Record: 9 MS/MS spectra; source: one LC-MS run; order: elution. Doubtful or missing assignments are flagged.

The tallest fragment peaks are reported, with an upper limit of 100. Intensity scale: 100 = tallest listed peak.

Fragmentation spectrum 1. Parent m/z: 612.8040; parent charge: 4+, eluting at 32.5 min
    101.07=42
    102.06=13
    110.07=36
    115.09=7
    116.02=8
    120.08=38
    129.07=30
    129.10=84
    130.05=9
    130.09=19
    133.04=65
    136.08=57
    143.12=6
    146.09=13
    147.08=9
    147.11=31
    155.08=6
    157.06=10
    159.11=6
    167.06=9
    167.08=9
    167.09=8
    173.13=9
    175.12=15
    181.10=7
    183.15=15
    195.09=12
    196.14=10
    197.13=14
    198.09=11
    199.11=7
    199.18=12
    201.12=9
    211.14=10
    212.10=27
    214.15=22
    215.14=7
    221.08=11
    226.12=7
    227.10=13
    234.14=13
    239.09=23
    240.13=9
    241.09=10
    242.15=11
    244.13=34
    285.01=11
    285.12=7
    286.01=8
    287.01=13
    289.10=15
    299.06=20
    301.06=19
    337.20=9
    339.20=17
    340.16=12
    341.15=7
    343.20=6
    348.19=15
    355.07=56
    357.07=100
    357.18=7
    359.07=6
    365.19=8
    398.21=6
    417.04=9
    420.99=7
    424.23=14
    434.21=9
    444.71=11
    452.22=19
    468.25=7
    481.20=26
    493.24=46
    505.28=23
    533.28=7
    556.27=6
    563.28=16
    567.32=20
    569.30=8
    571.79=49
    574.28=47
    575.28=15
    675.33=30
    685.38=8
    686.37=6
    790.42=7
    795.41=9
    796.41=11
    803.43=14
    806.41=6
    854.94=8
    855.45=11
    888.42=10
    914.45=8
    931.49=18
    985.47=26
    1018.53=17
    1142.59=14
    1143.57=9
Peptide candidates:
1. AGC(+57.02)SGLGHPIQLDPNQKTPENSK (confidence 99%)
PTMs: carbamidomethylation on C3; Chemical formula: C102H166N32O36S; Calculated monoisotopic mass: 2447.1863 Da
Marked peaks:
- 147.11: y1
- 234.14: y2
- 348.19: y3
- 574.28: y5
- 675.33: y6
- 803.43: y7
- 931.49: y8
- 1142.59: y10
- 571.79: y10 2+
- 854.94: y15 2+
- 129.07: b2
- 289.10: b3
- 129.10: y1-H2O
- 130.09: y1-NH3
- 556.27: y5-H2O
- 914.45: y8-NH3
- 563.28: y10-NH3 2+
- 101.07: a2
- 339.20: internal PIQ
- 340.16: internal PNQ
- 341.15: internal PEN
- 357.18: internal QLD
- 365.19: internal GLGH
- 468.25: internal PNQK
- 567.32: internal PIQLD
- 569.30: internal PNQKT
- 102.06: imm. E
- 110.07: imm. H
- 133.04: imm. C(cam)

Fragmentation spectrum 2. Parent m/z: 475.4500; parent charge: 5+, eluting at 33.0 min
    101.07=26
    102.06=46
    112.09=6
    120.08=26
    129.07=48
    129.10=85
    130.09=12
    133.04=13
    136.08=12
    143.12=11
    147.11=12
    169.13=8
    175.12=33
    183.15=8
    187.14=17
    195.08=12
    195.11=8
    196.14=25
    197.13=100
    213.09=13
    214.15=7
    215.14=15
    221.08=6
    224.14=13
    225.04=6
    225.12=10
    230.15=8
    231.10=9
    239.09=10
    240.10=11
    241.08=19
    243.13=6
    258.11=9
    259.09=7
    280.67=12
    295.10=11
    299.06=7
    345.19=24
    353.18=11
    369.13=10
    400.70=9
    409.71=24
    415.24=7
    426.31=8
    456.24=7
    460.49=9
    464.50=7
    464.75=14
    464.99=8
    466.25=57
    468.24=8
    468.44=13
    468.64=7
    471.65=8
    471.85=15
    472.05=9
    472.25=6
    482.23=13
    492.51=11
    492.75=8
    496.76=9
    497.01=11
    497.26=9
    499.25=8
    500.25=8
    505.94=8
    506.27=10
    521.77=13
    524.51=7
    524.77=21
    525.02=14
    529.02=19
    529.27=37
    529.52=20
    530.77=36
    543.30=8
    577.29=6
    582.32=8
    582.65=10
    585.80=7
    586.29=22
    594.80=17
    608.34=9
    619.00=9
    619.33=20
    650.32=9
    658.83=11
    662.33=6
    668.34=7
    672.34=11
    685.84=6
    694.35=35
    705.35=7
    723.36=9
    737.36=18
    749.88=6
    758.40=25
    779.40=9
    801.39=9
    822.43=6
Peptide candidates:
1. QIEEQTKKAQQELEEQTRR selected as M+1 (confidence 90%)
PTMs: none; Chemical formula: C97H166N32O37; Calculated monoisotopic mass: 2371.2092 Da
Marked peaks:
- 175.12: y1
- 280.67: y4 2+
- 345.19: y5 2+
- 409.71: y6 2+
- 466.25: y7 2+
- 530.77: y8 2+
- 594.80: y9 2+
- 658.83: y10 2+
- 694.35: y11 2+
- 758.40: y12 2+
- 505.94: y12 3+
- 582.32: y14 3+
- 415.24: y3-NH3
- 543.30: y4-NH3
- 672.34: y5-NH3
- 801.39: y6-NH3
- 400.70: y6-H2O 2+
- 521.77: y8-H2O 2+
- 585.80: y9-H2O 2+
- 586.29: y9-NH3 2+
- 650.32: y10-NH3 2+
- 685.84: y11-NH3 2+
- 749.88: y12-NH3 2+
- 224.14: b2-H2O
- 225.12: b2-NH3
- 353.18: b3-H2O
- 482.23: b4-H2O
- 101.07: a1
- 214.15: a2
- 471.65: precursor-H2O 5+
- 471.85: precursor-NH3 5+
- 499.25: internal QQEL
- 102.06: imm. E
- 112.09: imm. R-NH3
- 472.05: precursor-NH3 5+ iso1
- 472.25: precursor-NH3 5+ iso2
- 500.25: internal QQEL iso1
- 506.27: y12 3+ iso1
- 582.65: y14 3+ iso1

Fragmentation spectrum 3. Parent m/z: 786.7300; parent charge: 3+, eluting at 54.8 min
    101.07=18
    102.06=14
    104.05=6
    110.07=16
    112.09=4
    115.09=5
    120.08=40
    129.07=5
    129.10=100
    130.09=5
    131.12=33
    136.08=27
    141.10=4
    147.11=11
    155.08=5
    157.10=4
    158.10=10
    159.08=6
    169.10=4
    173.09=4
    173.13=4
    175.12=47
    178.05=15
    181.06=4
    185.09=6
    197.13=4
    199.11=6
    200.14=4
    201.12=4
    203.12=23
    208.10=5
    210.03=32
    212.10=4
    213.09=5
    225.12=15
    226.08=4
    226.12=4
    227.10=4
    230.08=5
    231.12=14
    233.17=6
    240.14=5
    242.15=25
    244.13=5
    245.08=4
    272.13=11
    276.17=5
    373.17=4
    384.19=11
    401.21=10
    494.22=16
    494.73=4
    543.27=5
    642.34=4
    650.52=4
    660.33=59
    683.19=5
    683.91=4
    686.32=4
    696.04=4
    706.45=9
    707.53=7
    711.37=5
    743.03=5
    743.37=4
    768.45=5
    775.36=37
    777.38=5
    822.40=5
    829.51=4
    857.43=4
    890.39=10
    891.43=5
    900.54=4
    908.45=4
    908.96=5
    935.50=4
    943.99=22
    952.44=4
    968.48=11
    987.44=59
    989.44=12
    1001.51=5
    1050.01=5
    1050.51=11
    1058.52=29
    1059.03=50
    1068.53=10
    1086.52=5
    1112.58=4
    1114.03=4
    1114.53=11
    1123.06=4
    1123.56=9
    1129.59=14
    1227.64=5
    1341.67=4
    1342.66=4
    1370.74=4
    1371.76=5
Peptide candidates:
1. IQN(+0.98)DAGVRIQFKPDDGTTPER (confidence 75%)
2. IQNDAGVRIQFKPDDGTTPER selected as M+1 (confidence 25%)
Marked peaks for the leading candidate:
- 175.12: y1
- 401.21: y3
- 660.33: y6
- 775.36: y7
- 890.39: y8
- 987.44: y9
- 494.22: y9 2+
- 943.99: y17 2+
- 1001.51: y18 2+
- 1123.06: y20 2+
- 242.15: b2
- 384.19: y3-NH3
- 743.37: y13-H2O 2+
- 1050.01: y19-H2O 2+
- 1050.51: y19-NH3 2+
- 1114.53: y20-NH3 2+
- 225.12: b2-NH3
- 101.07: imm. Q
- 102.06: imm. E
- 112.09: imm. R-NH3
- 120.08: imm. F
- 1123.56: y20 2+ iso1

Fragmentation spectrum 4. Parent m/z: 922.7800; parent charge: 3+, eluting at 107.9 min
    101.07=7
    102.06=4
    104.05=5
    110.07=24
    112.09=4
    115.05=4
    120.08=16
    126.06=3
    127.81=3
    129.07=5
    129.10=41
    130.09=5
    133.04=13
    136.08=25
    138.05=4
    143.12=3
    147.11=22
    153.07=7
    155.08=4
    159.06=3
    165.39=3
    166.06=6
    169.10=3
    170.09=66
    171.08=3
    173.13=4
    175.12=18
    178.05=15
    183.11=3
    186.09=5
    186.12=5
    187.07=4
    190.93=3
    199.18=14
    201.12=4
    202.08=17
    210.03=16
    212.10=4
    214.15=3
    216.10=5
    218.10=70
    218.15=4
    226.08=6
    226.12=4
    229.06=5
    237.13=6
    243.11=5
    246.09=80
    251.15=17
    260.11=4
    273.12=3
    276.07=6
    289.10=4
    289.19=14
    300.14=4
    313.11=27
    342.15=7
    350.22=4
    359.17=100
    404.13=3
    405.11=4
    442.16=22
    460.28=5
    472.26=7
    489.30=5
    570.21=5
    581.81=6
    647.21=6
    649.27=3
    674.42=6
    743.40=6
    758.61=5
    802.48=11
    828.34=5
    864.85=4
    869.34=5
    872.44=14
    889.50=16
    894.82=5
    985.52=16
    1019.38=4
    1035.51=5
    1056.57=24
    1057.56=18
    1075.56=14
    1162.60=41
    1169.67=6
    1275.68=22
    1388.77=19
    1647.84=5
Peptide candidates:
1. NMLIDC(+57.02)ENQC(+57.02)VIISGESGAGKTVAAK selected as M+1 (confidence 85%)
PTMs: carbamidomethylation on C6 and carbamidomethylation on C10; Chemical formula: C113H193N33O41S3; Calculated monoisotopic mass: 2764.3194 Da
Marked peaks:
- 147.11: y1
- 218.15: y2
- 289.19: y3
- 489.30: y5
- 674.42: y7
- 802.48: y9
- 889.50: y10
- 1075.56: y12
- 1162.60: y13
- 581.81: y13 2+
- 1275.68: y14
- 1388.77: y15
- 1647.84: y17
- 246.09: b2
- 359.17: b3
- 472.26: b4
- 129.10: y1-H2O
- 130.09: y1-NH3
- 201.12: y2-NH3
- 1057.56: y12-H2O
- 229.06: b2-NH3
- 342.15: b3-NH3
- 218.10: a2
- 129.07: internal GA
- 186.09: internal GAG
- 186.12: internal GK
- 187.07: internal GE
- 216.10: internal SGA
- 243.11: internal NQ
- 260.11: internal C(+57.02)V
- 273.12: internal SGAG
- 276.07: internal DC(+57.02)
- 289.10: internal QC(+57.02)
- 404.13: internal C(+57.02)EN
- 405.11: internal DC(+57.02)E
- 101.07: imm. Q
- 102.06: imm. E
- 104.05: imm. M
- 133.04: imm. C(cam)

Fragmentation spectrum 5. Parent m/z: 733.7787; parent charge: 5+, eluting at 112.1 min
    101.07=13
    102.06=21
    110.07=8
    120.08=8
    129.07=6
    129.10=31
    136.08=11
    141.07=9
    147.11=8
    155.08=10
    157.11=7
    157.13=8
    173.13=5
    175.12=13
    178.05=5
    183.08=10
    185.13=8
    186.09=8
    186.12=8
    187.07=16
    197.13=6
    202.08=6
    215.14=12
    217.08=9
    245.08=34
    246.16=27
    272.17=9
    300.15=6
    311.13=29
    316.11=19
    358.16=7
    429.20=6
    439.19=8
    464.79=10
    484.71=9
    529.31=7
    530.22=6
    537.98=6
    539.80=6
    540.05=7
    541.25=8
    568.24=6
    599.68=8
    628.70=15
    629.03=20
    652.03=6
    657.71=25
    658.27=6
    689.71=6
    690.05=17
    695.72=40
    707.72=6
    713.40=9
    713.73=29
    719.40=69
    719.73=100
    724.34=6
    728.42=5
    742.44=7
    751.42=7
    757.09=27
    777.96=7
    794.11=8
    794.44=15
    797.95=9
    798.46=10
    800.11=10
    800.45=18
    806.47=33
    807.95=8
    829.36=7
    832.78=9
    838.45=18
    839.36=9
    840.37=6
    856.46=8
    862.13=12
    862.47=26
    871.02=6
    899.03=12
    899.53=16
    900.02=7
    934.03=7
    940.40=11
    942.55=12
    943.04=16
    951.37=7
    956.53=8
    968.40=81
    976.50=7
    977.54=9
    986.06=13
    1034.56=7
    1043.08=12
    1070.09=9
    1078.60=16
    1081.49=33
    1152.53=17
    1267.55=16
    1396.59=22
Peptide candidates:
1. (-17.03)-QAQQERDELADEIANSSGKGALALEEKRRLEAR (confidence 99%)
PTMs: cyclisation to pyroglutamate on the N-terminus; Chemical formula: C151H254N50O56; Calculated monoisotopic mass: 3663.8565 Da
Marked peaks:
- 175.12: y1
- 246.16: y2
- 464.79: y7 2+
- 529.31: y8 2+
- 742.44: y12 2+
- 777.96: y13 2+
- 806.47: y14 2+
- 537.98: y14 3+
- 899.03: y16 2+
- 599.68: y16 3+
- 942.55: y17 2+
- 628.70: y17 3+
- 986.06: y18 2+
- 657.71: y18 3+
- 1043.08: y19 2+
- 695.72: y19 3+
- 1078.60: y20 2+
- 719.40: y20 3+
- 757.09: y21 3+
- 800.11: y22 3+
- 838.45: y23 3+
- 862.13: y24 3+
- 183.08: b2
- 311.13: b3
- 439.19: b4
- 568.24: b5
- 724.34: b6
- 839.36: b7
- 968.40: b8
- 484.71: b8 2+
- 1081.49: b9
- 541.25: b9 2+
- 1152.53: b10
- 1267.55: b11
- 1396.59: b12
- 157.11: y1-H2O
- 797.95: y14-NH3 2+
- 934.03: y17-NH3 2+
- 977.54: y18-NH3 2+
- 1034.56: y19-NH3 2+
- 1070.09: y20-NH3 2+
- 951.37: b8-NH3
- 155.08: a2
- 129.07: internal GA
- 157.13: internal LA-CO
- 185.13: internal LA
- 186.09: internal AN
- 186.12: internal GK
- 187.07: internal AD
- 202.08: internal NS
- 217.08: internal DE-CO
- 245.08: internal DE
- 300.15: internal LAD
- 316.11: internal ADE
- 358.16: internal DEL
- 429.20: internal DELA
- 530.22: internal ERDE
- 101.07: imm. Q
- 102.06: imm. E
- 629.03: y17 3+ iso1
- 719.73: y20 3+ iso1
- 798.46: y14-NH3 2+ iso1
- 800.45: y22 3+ iso1
- 862.47: y24 3+ iso1
- 899.53: y16 2+ iso1

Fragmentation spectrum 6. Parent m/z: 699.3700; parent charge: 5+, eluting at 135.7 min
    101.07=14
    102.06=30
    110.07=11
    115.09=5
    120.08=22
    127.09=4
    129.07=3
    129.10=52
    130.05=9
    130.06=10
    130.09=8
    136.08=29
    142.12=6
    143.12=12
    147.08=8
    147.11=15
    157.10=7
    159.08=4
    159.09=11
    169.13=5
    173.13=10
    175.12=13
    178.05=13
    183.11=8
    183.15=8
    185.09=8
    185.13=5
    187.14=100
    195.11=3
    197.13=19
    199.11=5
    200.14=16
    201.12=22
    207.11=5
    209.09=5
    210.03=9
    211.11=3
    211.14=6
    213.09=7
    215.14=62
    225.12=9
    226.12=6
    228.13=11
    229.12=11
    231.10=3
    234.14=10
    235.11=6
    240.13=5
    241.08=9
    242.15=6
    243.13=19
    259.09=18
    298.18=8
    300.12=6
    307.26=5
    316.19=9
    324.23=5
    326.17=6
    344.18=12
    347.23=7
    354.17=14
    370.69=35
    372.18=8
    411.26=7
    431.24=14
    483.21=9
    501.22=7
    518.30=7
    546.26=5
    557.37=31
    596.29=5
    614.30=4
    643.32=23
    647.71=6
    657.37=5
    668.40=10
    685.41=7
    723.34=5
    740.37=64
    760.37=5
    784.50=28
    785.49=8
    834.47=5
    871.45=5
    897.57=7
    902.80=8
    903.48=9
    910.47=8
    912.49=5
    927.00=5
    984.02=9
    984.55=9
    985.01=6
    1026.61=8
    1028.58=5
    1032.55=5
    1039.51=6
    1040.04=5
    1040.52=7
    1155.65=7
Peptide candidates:
1. TITLEVEPSDTIENVKAKIQDKEGIPPDQQR selected as M+1 (confidence 90%)
PTMs: none; Chemical formula: C150H251N41O54; Calculated monoisotopic mass: 3490.8155 Da
Marked peaks:
- 175.12: y1
- 431.24: y3
- 546.26: y4
- 643.32: y5
- 740.37: y6
- 370.69: y6 2+
- 910.47: y8
- 1039.51: y9
- 1032.55: y18 2+
- 902.80: y24 3+
- 215.14: b2
- 316.19: b3
- 657.37: b6
- 985.01: b18 2+
- 723.34: y6-NH3
- 197.13: b2-H2O
- 298.18: b3-H2O
- 411.26: b4-H2O
- 187.14: a2
- 300.12: internal PSD
- 326.17: internal VEP
- 344.18: internal TLE
- 101.07: imm. Q
- 102.06: imm. E
- 1040.52: y9 iso1

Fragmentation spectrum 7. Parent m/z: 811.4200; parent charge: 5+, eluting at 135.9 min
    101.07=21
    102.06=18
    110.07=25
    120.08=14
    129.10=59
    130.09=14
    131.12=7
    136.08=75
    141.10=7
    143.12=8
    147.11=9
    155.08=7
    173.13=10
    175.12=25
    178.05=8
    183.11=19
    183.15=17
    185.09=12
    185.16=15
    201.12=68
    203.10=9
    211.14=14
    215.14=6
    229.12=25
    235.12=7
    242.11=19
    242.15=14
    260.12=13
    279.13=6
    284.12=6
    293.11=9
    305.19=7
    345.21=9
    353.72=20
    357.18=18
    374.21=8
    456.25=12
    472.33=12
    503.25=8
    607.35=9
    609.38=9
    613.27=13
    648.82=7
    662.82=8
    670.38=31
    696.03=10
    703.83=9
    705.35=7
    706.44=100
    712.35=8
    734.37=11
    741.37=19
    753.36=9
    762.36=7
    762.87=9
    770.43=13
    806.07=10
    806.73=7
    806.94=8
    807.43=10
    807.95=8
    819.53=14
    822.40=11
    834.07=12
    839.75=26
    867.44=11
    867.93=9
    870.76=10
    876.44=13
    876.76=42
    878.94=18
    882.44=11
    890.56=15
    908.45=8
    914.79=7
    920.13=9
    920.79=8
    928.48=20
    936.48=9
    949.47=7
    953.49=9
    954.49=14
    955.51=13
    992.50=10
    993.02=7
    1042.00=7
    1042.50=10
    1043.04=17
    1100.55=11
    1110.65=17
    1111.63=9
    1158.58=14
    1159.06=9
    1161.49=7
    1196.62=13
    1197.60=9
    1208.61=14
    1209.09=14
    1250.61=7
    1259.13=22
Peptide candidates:
1. DLQVKPGESLEVIQTTDDTKVLC(+57.02)RNEEGKYGYVLR (confidence 99%)
PTMs: carbamidomethylation on C23; Chemical formula: C175H286N48O60S; Calculated monoisotopic mass: 4052.0525 Da
Marked peaks:
- 175.12: y1
- 607.35: y5
- 770.43: y6
- 822.40: y13 2+
- 878.94: y14 2+
- 928.48: y15 2+
- 1043.04: y17 2+
- 1100.55: y18 2+
- 1208.61: y20 2+
- 806.07: y20 3+
- 1259.13: y21 2+
- 839.75: y21 3+
- 882.44: y22 3+
- 920.13: y23 3+
- 229.12: b2
- 357.18: b3
- 456.25: b4
- 867.44: b8
- 954.49: b9
- 1196.62: b11
- 1250.61: y21-NH3 2+
- 936.48: b9-H2O
- 201.12: a2
- 284.12: internal PGE
- 101.07: imm. Q
- 102.06: imm. E
- 136.08: imm. Y

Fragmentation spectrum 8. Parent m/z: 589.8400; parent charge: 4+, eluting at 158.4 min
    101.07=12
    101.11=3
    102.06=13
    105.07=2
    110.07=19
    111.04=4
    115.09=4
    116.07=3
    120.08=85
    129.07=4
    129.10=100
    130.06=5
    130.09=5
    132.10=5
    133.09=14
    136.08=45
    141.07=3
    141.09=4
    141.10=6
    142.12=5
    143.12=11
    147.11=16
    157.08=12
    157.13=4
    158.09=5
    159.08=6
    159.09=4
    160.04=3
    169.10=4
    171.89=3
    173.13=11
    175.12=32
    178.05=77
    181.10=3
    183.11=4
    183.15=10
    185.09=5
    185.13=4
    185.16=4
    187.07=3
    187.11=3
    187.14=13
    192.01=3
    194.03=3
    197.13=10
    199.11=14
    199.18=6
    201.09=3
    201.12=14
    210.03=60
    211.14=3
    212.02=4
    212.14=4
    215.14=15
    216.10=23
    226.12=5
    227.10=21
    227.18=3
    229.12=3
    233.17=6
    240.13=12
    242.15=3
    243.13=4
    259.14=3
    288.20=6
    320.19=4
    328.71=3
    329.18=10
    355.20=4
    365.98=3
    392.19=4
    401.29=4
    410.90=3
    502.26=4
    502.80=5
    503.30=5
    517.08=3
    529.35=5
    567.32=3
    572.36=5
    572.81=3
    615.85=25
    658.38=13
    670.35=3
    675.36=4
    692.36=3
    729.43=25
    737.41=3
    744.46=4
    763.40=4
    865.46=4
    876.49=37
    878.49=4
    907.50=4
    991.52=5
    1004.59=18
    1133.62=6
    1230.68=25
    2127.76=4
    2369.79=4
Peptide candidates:
1. ITKNQVSQLLPEKFAEQLIR selected as M+1 (confidence 70%)
2. ITKN(+0.98)QVSQLLPEKFAEQLIR (confidence 5%)
3. ITKNQ(+0.98)VSQLLPEKFAEQLIR (confidence 5%)
Marked peaks for the leading candidate:
- 175.12: y1
- 288.20: y2
- 401.29: y3
- 529.35: y4
- 658.38: y5
- 729.43: y6
- 876.49: y7
- 1004.59: y8
- 502.80: y8 2+
- 1133.62: y9
- 567.32: y9 2+
- 1230.68: y10
- 615.85: y10 2+
- 410.90: y10 3+
- 215.14: b2
- 158.09: y1-NH3
- 197.13: b2-H2O
- 187.14: a2
- 329.18: internal SQL
- 355.20: internal PEK
- 502.26: internal PEKF
- 101.07: imm. Q
- 101.11: imm. K
- 102.06: imm. E
- 120.08: imm. F
- 503.30: y8 2+ iso1

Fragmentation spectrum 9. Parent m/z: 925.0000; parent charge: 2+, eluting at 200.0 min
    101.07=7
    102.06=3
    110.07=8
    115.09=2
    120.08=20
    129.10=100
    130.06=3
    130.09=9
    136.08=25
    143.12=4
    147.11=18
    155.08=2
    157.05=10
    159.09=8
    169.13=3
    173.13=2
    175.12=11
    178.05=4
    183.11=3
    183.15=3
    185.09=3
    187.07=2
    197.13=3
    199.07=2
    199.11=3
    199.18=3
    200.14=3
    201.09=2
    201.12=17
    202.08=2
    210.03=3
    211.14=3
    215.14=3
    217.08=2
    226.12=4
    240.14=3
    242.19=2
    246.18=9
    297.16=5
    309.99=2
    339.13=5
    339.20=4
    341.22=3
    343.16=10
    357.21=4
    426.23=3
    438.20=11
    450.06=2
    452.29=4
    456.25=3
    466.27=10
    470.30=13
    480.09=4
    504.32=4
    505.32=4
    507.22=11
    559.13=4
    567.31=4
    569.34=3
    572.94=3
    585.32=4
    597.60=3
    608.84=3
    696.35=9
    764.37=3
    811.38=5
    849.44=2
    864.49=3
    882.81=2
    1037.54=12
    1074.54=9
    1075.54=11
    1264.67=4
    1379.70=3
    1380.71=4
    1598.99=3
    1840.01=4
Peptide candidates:
1. DLKLDNLLLDTEGYVK (confidence 99%)
PTMs: none; Chemical formula: C83H137N19O28; Calculated monoisotopic mass: 1847.9880 Da
Marked peaks:
- 147.11: y1
- 246.18: y2
- 466.27: y4
- 696.35: y6
- 811.38: y7
- 1037.54: y9
- 1264.67: y11
- 1379.70: y12
- 357.21: b3
- 470.30: b4
- 585.32: b5
- 129.10: y1-H2O
- 130.09: y1-NH3
- 339.20: b3-H2O
- 452.29: b4-H2O
- 567.31: b5-H2O
- 201.12: a2
- 341.22: internal NLL
- 343.16: internal LDN
- 456.25: internal LDNL
- 102.06: imm. E
- 136.08: imm. Y
- 1380.71: y12 iso1

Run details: The material is from Homo sapiens. Recorded for this sample: material: peripheral blood mononuclear cells; treatment: inflammatory stimulation; extract: cytoplasmic protein fraction; method: Q Exactive, shotgun LC-MS/MS. Proteins were proteolysed with trypsin. Fragmentation mode: HCD.